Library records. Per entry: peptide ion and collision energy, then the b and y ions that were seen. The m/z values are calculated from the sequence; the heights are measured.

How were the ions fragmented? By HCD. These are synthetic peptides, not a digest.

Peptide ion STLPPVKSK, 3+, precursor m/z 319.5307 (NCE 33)
m/z:147.113; RelativeIntensity:51; assignment:y1
m/z:189.087; RelativeIntensity:15; assignment:b2
m/z:234.145; RelativeIntensity:29; assignment:y2
m/z:279.684; RelativeIntensity:28; assignment:y5^2
m/z:328.211; RelativeIntensity:47; assignment:y6^2
m/z:362.240; RelativeIntensity:38; assignment:y3
m/z:461.308; RelativeIntensity:18; assignment:y4
m/z:558.361; RelativeIntensity:100; assignment:y5
m/z:655.414; RelativeIntensity:39; assignment:y6

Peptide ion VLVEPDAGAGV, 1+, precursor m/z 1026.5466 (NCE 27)
m/z:175.108; RelativeIntensity:1; assignment:y2
m/z:213.160; RelativeIntensity:7; assignment:b2
m/z:246.145; RelativeIntensity:1; assignment:y3
m/z:303.166; RelativeIntensity:1; assignment:y4
m/z:312.228; RelativeIntensity:6; assignment:b3
m/z:374.203; RelativeIntensity:5; assignment:y5
m/z:441.271; RelativeIntensity:8; assignment:b4
m/z:489.230; RelativeIntensity:1; assignment:y6
m/z:538.324; RelativeIntensity:1; assignment:b5
m/z:586.283; RelativeIntensity:100; assignment:y7
m/z:653.350; RelativeIntensity:2; assignment:b6
m/z:715.326; RelativeIntensity:11; assignment:y8
m/z:724.388; RelativeIntensity:9; assignment:b7
m/z:781.409; RelativeIntensity:5; assignment:b8
m/z:814.394; RelativeIntensity:3; assignment:y9
m/z:852.446; RelativeIntensity:10; assignment:b9
m/z:909.468; RelativeIntensity:4; assignment:b10
m/z:927.478; RelativeIntensity:1; assignment:y10

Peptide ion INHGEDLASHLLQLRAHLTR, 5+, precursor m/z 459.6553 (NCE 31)
m/z:175.119; RelativeIntensity:27; assignment:y1
m/z:228.134; RelativeIntensity:11; assignment:b2
m/z:276.132; RelativeIntensity:17; assignment:b5^2
m/z:276.167; RelativeIntensity:17; assignment:y2
m/z:365.193; RelativeIntensity:9; assignment:b3
m/z:453.277; RelativeIntensity:70; assignment:y11^3
m/z:482.288; RelativeIntensity:84; assignment:y12^3
m/z:497.799; RelativeIntensity:37; assignment:y8^2
m/z:505.967; RelativeIntensity:79; assignment:y13^3
m/z:543.662; RelativeIntensity:24; assignment:y14^3
m/z:554.341; RelativeIntensity:100; assignment:y9^2
m/z:582.004; RelativeIntensity:26; assignment:y15^3
m/z:610.883; RelativeIntensity:84; assignment:y10^2
m/z:644.025; RelativeIntensity:25; assignment:y17^3
m/z:666.284; RelativeIntensity:41; assignment:b6
m/z:679.412; RelativeIntensity:32; assignment:y11^2
m/z:722.928; RelativeIntensity:33; assignment:y12^2
m/z:758.447; RelativeIntensity:14; assignment:y13^2

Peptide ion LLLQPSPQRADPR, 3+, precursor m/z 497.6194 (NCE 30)
m/z:175.119; RelativeIntensity:4; assignment:y1
m/z:227.175; RelativeIntensity:20; assignment:b2
m/z:272.172; RelativeIntensity:100; assignment:y2
m/z:340.259; RelativeIntensity:3; assignment:b3
m/z:420.228; RelativeIntensity:1; assignment:y7^2
m/z:463.744; RelativeIntensity:1; assignment:y8^2
m/z:468.318; RelativeIntensity:1; assignment:b4
m/z:512.270; RelativeIntensity:9; assignment:y9^2
m/z:576.299; RelativeIntensity:3; assignment:y10^2
m/z:632.841; RelativeIntensity:7; assignment:y11^2
m/z:689.383; RelativeIntensity:1; assignment:y12^2

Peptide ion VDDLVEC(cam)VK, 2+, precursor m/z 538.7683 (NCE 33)
m/z:147.113; RelativeIntensity:100; assignment:y1
m/z:215.103; RelativeIntensity:46; assignment:b2
m/z:246.181; RelativeIntensity:18; assignment:y2
m/z:330.130; RelativeIntensity:61; assignment:b3
m/z:406.212; RelativeIntensity:32; assignment:y3
m/z:443.214; RelativeIntensity:17; assignment:b4
m/z:535.254; RelativeIntensity:58; assignment:y4
m/z:634.323; RelativeIntensity:96; assignment:y5
m/z:747.407; RelativeIntensity:32; assignment:y6
m/z:862.434; RelativeIntensity:75; assignment:y7
m/z:977.461; RelativeIntensity:54; assignment:y8

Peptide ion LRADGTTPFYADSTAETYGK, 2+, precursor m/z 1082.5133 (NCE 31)
m/z:147.113; RelativeIntensity:28; assignment:y1
m/z:204.134; RelativeIntensity:94; assignment:y2
m/z:270.192; RelativeIntensity:5; assignment:b2
m/z:341.230; RelativeIntensity:6; assignment:b3
m/z:367.198; RelativeIntensity:100; assignment:y3
m/z:456.257; RelativeIntensity:100; assignment:b4
m/z:468.245; RelativeIntensity:98; assignment:y4
m/z:597.288; RelativeIntensity:42; assignment:y5
m/z:597.301; RelativeIntensity:42; assignment:b11^2
m/z:614.326; RelativeIntensity:6; assignment:b6
m/z:654.815; RelativeIntensity:7; assignment:b12^2
m/z:668.325; RelativeIntensity:30; assignment:y6
m/z:698.331; RelativeIntensity:22; assignment:b13^2
m/z:715.373; RelativeIntensity:94; assignment:b7
m/z:848.894; RelativeIntensity:6; assignment:b16^2
m/z:856.405; RelativeIntensity:64; assignment:y8
m/z:959.495; RelativeIntensity:45; assignment:b9
m/z:971.432; RelativeIntensity:8; assignment:y9
m/z:1042.469; RelativeIntensity:23; assignment:y10
m/z:1122.558; RelativeIntensity:37; assignment:b10
m/z:1193.595; RelativeIntensity:24; assignment:b11
m/z:1205.532; RelativeIntensity:9; assignment:y11
m/z:1308.622; RelativeIntensity:64; assignment:b12
m/z:1449.653; RelativeIntensity:25; assignment:y13
m/z:1567.739; RelativeIntensity:8; assignment:b15
m/z:1696.781; RelativeIntensity:21; assignment:b16

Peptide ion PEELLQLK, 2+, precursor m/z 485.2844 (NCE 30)
m/z:147.113; RelativeIntensity:100; assignment:y1
m/z:227.103; RelativeIntensity:56; assignment:b2
m/z:260.197; RelativeIntensity:33; assignment:y2
m/z:356.145; RelativeIntensity:20; assignment:b3
m/z:388.255; RelativeIntensity:16; assignment:y3
m/z:582.313; RelativeIntensity:17; assignment:b5
m/z:614.424; RelativeIntensity:21; assignment:y5
m/z:710.372; RelativeIntensity:21; assignment:b6
m/z:743.466; RelativeIntensity:73; assignment:y6
m/z:872.509; RelativeIntensity:76; assignment:y7

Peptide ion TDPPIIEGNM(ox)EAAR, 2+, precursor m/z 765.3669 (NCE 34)
m/z:175.119; RelativeIntensity:16; assignment:y1
m/z:217.082; RelativeIntensity:11; assignment:b2
m/z:246.156; RelativeIntensity:5; assignment:y2
m/z:314.135; RelativeIntensity:8; assignment:b3
m/z:317.193; RelativeIntensity:14; assignment:y3
m/z:411.187; RelativeIntensity:13; assignment:b4
m/z:446.236; RelativeIntensity:5; assignment:y4
m/z:503.735; RelativeIntensity:2; assignment:y9^2
m/z:524.271; RelativeIntensity:3; assignment:b5
m/z:593.271; RelativeIntensity:2; assignment:y5
m/z:608.803; RelativeIntensity:20; assignment:y11^2
m/z:637.356; RelativeIntensity:4; assignment:b6
m/z:657.330; RelativeIntensity:100; assignment:y12^2
m/z:707.314; RelativeIntensity:3; assignment:y6
m/z:764.336; RelativeIntensity:30; assignment:y7
m/z:893.378; RelativeIntensity:43; assignment:y8
m/z:1006.462; RelativeIntensity:51; assignment:y9
m/z:1119.546; RelativeIntensity:15; assignment:y10
m/z:1216.599; RelativeIntensity:31; assignment:y11
m/z:1313.652; RelativeIntensity:2; assignment:y12

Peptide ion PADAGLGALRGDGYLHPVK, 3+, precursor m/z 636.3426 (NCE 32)
m/z:147.113; RelativeIntensity:52; assignment:y1
m/z:169.097; RelativeIntensity:69; assignment:b2
m/z:246.181; RelativeIntensity:11; assignment:y2
m/z:284.124; RelativeIntensity:61; assignment:b3
m/z:343.234; RelativeIntensity:100; assignment:y3
m/z:355.161; RelativeIntensity:27; assignment:b4
m/z:412.183; RelativeIntensity:8; assignment:b5
m/z:480.293; RelativeIntensity:6; assignment:y4
m/z:657.826; RelativeIntensity:8; assignment:b14^2
m/z:691.881; RelativeIntensity:32; assignment:y13^2
m/z:714.367; RelativeIntensity:9; assignment:b15^2
m/z:748.423; RelativeIntensity:16; assignment:y14^2
m/z:776.933; RelativeIntensity:37; assignment:y15^2
m/z:782.897; RelativeIntensity:26; assignment:b16^2
m/z:812.452; RelativeIntensity:51; assignment:y16^2
m/z:813.462; RelativeIntensity:32; assignment:y7
m/z:869.965; RelativeIntensity:95; assignment:y17^2
m/z:905.484; RelativeIntensity:99; assignment:y18^2

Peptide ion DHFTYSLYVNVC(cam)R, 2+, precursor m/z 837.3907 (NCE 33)
m/z:175.119; RelativeIntensity:10; assignment:y1
m/z:253.093; RelativeIntensity:100; assignment:b2
m/z:335.150; RelativeIntensity:4; assignment:y2
m/z:400.162; RelativeIntensity:36; assignment:b3
m/z:434.218; RelativeIntensity:2; assignment:y3
m/z:501.209; RelativeIntensity:9; assignment:b4
m/z:548.261; RelativeIntensity:8; assignment:y4
m/z:647.329; RelativeIntensity:7; assignment:y5
m/z:664.273; RelativeIntensity:1; assignment:b5
m/z:751.305; RelativeIntensity:1; assignment:b6
m/z:810.393; RelativeIntensity:17; assignment:y6
m/z:864.389; RelativeIntensity:1; assignment:b7
m/z:923.477; RelativeIntensity:14; assignment:y7
m/z:1010.509; RelativeIntensity:35; assignment:y8
m/z:1173.572; RelativeIntensity:29; assignment:y9
m/z:1274.620; RelativeIntensity:46; assignment:y10
m/z:1421.688; RelativeIntensity:32; assignment:y11

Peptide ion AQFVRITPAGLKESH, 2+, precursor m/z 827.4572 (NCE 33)
m/z:156.077; RelativeIntensity:100; assignment:y1
m/z:200.103; RelativeIntensity:16; assignment:b2
m/z:243.109; RelativeIntensity:64; assignment:y2
m/z:347.171; RelativeIntensity:10; assignment:b3
m/z:372.151; RelativeIntensity:28; assignment:y3
m/z:446.240; RelativeIntensity:3; assignment:b4
m/z:500.246; RelativeIntensity:20; assignment:y4
m/z:521.296; RelativeIntensity:3; assignment:b10^2
m/z:602.341; RelativeIntensity:11; assignment:b5
m/z:613.330; RelativeIntensity:3; assignment:y5
m/z:641.885; RelativeIntensity:2; assignment:b12^2
m/z:670.352; RelativeIntensity:6; assignment:y6
m/z:706.406; RelativeIntensity:34; assignment:b13^2
m/z:715.425; RelativeIntensity:6; assignment:b6
m/z:727.909; RelativeIntensity:7; assignment:y13^2
m/z:749.922; RelativeIntensity:33; assignment:b14^2
m/z:791.939; RelativeIntensity:2; assignment:y14^2
m/z:816.473; RelativeIntensity:25; assignment:b7
m/z:838.442; RelativeIntensity:17; assignment:y8
m/z:939.489; RelativeIntensity:5; assignment:y9
m/z:984.562; RelativeIntensity:13; assignment:b9
m/z:1041.584; RelativeIntensity:20; assignment:b10
m/z:1154.668; RelativeIntensity:40; assignment:b11
m/z:1208.675; RelativeIntensity:3; assignment:y11
m/z:1282.763; RelativeIntensity:31; assignment:b12
m/z:1411.806; RelativeIntensity:26; assignment:b13
m/z:1454.811; RelativeIntensity:4; assignment:y13
m/z:1498.838; RelativeIntensity:13; assignment:b14

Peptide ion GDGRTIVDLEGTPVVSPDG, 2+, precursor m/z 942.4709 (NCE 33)
m/z:173.056; RelativeIntensity:1; assignment:b2
m/z:191.066; RelativeIntensity:6; assignment:y2
m/z:288.119; RelativeIntensity:100; assignment:y3
m/z:375.151; RelativeIntensity:42; assignment:y4
m/z:386.178; RelativeIntensity:2; assignment:b4
m/z:464.248; RelativeIntensity:1; assignment:b9^2
m/z:474.219; RelativeIntensity:2; assignment:y5
m/z:487.226; RelativeIntensity:2; assignment:b5
m/z:528.770; RelativeIntensity:1; assignment:b10^2
m/z:557.280; RelativeIntensity:2; assignment:b11^2
m/z:600.310; RelativeIntensity:4; assignment:b6
m/z:607.804; RelativeIntensity:3; assignment:b12^2
m/z:656.331; RelativeIntensity:2; assignment:b13^2
m/z:670.341; RelativeIntensity:10; assignment:y7
m/z:699.378; RelativeIntensity:7; assignment:b7
m/z:705.865; RelativeIntensity:1; assignment:b14^2
m/z:814.405; RelativeIntensity:35; assignment:b8
m/z:927.489; RelativeIntensity:7; assignment:b9
m/z:1056.532; RelativeIntensity:15; assignment:b10
m/z:1113.553; RelativeIntensity:9; assignment:b11
m/z:1214.601; RelativeIntensity:23; assignment:b12
m/z:1311.654; RelativeIntensity:1; assignment:b13
m/z:1410.722; RelativeIntensity:13; assignment:b14
m/z:1509.791; RelativeIntensity:12; assignment:b15
m/z:1596.823; RelativeIntensity:10; assignment:b16

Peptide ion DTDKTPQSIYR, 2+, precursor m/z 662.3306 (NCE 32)
m/z:175.119; RelativeIntensity:5; assignment:y1
m/z:217.082; RelativeIntensity:5; assignment:b2
m/z:332.109; RelativeIntensity:2; assignment:b3
m/z:338.182; RelativeIntensity:3; assignment:y2
m/z:382.208; RelativeIntensity:4; assignment:y6^2
m/z:432.732; RelativeIntensity:1; assignment:y7^2
m/z:451.266; RelativeIntensity:2; assignment:y3
m/z:460.204; RelativeIntensity:7; assignment:b4
m/z:496.780; RelativeIntensity:6; assignment:y8^2
m/z:538.298; RelativeIntensity:5; assignment:y4
m/z:554.293; RelativeIntensity:3; assignment:y9^2
m/z:561.251; RelativeIntensity:19; assignment:b5
m/z:604.817; RelativeIntensity:4; assignment:y10^2
m/z:658.304; RelativeIntensity:1; assignment:b6
m/z:666.357; RelativeIntensity:3; assignment:y5
m/z:763.410; RelativeIntensity:100; assignment:y6
m/z:786.363; RelativeIntensity:1; assignment:b7
m/z:864.457; RelativeIntensity:36; assignment:y7
m/z:986.479; RelativeIntensity:1; assignment:b9
m/z:992.552; RelativeIntensity:5; assignment:y8
m/z:1107.579; RelativeIntensity:4; assignment:y9

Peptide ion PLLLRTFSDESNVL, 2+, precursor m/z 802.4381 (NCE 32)
m/z:132.102; RelativeIntensity:2; assignment:y1
m/z:211.144; RelativeIntensity:74; assignment:b2
m/z:231.170; RelativeIntensity:25; assignment:y2
m/z:324.228; RelativeIntensity:32; assignment:b3
m/z:437.312; RelativeIntensity:7; assignment:b4
m/z:464.784; RelativeIntensity:2; assignment:b8^2
m/z:522.298; RelativeIntensity:41; assignment:b9^2
m/z:586.819; RelativeIntensity:58; assignment:b10^2
m/z:593.413; RelativeIntensity:23; assignment:b5
m/z:630.335; RelativeIntensity:54; assignment:b11^2
m/z:687.357; RelativeIntensity:83; assignment:b12^2
m/z:694.461; RelativeIntensity:13; assignment:b6
m/z:736.891; RelativeIntensity:35; assignment:b13^2
m/z:841.529; RelativeIntensity:32; assignment:b7
m/z:928.561; RelativeIntensity:19; assignment:b8
m/z:1043.588; RelativeIntensity:56; assignment:b9
m/z:1167.564; RelativeIntensity:5; assignment:y10
m/z:1172.631; RelativeIntensity:43; assignment:b10
m/z:1259.663; RelativeIntensity:49; assignment:b11
m/z:1280.648; RelativeIntensity:5; assignment:y11
m/z:1373.706; RelativeIntensity:100; assignment:b12
m/z:1393.732; RelativeIntensity:13; assignment:y12
m/z:1472.774; RelativeIntensity:2; assignment:b13
m/z:1506.816; RelativeIntensity:2; assignment:y13